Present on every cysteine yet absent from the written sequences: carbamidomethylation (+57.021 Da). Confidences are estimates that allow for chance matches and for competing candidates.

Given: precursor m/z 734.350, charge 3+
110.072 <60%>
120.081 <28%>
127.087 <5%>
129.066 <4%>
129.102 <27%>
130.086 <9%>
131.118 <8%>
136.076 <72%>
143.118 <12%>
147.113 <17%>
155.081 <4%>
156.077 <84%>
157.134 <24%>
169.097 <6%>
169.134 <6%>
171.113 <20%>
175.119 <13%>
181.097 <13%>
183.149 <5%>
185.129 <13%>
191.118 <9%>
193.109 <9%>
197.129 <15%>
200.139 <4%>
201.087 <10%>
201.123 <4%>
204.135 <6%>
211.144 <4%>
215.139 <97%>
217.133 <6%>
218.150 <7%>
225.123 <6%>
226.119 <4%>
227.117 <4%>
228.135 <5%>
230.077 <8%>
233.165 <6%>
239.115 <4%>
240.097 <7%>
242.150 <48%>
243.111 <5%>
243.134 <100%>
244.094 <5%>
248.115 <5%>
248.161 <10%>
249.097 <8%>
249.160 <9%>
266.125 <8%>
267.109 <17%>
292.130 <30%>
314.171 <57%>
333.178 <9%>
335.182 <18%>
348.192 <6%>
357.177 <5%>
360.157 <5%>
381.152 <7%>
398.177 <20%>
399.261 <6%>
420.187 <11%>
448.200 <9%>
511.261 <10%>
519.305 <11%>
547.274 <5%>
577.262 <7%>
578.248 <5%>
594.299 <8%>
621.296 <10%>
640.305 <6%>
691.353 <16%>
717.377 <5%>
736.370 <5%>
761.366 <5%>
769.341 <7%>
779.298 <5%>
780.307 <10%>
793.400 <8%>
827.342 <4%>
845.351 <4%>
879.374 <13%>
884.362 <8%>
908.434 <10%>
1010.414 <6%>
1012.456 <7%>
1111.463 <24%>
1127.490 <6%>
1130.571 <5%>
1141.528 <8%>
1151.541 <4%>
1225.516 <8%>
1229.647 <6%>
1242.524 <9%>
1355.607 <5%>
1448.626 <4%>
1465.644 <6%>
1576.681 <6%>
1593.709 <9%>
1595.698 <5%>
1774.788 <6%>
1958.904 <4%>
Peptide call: LEALYQQLDDKDEEINQH (confidence 0.99)
Modifications: none; Explained intensity: 59%; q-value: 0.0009; Neutral mass: 2200.028 Da; Order not fixed by the main ion series: L1-E2, Y5-Q7, N16-Q17
Assignments:
* 110.072 = immonium H
* 136.076 = immonium Y
* 156.077 = y1
* 157.134 = internal AL-CO
* 185.129 = internal AL
* 200.139 = internal IN-CO
* 201.087 = internal EA
* 215.139 = a2
* 225.123 = b2-H2O
* 228.135 = internal IN
* 242.150 = internal QL
* 243.111 = internal NQ
* 243.134 = b2
* 266.125 = y2-H2O
* 267.109 = y2-NH3
* 292.130 = internal YQ
* 314.171 = b3
* 348.192 = internal ALY
* 357.177 = internal QLD
* 381.152 = y3-NH3
* 398.177 = y3
* 420.187 = internal YQQ
* 511.261 = y4
* 640.305 = y5
* 769.341 = y6
* 879.374 = y14-NH3²⁺
* 884.362 = y7
* 1012.456 = y8
* 1127.490 = y9
* 1242.524 = y10
* 1355.607 = y11
* 1465.644 = y12-H2O
* 1593.709 = y13-H2O
* 1774.788 = y14
* 1958.904 = y16

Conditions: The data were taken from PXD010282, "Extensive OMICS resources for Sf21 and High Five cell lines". Species listed for the study: Spodoptera frugiperda and Trichoplusia ni. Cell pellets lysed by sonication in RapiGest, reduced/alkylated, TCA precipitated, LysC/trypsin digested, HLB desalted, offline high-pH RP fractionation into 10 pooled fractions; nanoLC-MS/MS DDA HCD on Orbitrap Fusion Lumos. Sample conditions: strain: Sf21; material: cells; extract: tryptic peptides, high pH reversed-phase prefractionated; method: MaxQuant Andromeda peak list, HCD FTMS. Proteins were digested with trypsin. Peaks come from MaxQuant's processed lists, in which most multiply charged fragments are given as 1+.